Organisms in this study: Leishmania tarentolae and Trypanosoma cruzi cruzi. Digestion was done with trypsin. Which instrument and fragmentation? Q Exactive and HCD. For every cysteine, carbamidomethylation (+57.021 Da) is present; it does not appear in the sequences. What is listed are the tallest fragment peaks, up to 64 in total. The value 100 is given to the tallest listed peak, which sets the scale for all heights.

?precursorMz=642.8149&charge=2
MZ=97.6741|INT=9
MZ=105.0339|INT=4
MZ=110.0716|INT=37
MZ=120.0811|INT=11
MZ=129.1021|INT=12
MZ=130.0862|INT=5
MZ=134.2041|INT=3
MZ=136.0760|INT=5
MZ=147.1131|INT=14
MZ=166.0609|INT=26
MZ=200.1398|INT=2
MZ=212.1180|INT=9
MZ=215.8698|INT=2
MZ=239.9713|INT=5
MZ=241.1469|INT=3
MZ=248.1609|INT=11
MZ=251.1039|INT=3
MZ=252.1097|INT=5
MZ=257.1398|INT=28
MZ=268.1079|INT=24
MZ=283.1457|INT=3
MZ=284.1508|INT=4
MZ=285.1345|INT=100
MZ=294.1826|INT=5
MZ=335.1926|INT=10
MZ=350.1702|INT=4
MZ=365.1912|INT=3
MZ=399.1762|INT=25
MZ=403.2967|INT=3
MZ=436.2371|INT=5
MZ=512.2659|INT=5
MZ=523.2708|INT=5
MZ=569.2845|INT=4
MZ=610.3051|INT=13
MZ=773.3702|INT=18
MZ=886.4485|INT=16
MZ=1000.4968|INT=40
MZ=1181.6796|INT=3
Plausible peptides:
1) FHNLYSSTSTK	99%
Modified residues: none
Elemental formula: C57H85N15O19
Matched intensity: 78%
Observed mass: 1283.615 Da
Fragment matches: imm. H at 110.0716, imm. F at 120.0811, y1-H2O+ at 129.1021, y1-NH3+ at 130.0862, imm. Y at 136.0760, y1+ at 147.1131, y2+ at 248.1609, int. YS at 251.1039, int. HN at 252.1097, a2+ at 257.1398, b2+ at 285.1345, y3+ at 335.1926, int. HNL at 365.1912, b3+ at 399.1762, y4+ at 436.2371, b4+ at 512.2659, y5+ at 523.2708, y10++ at 569.2845, y6+ at 610.3051, y7+ at 773.3702, y8+ at 886.4485, y9+ at 1000.4968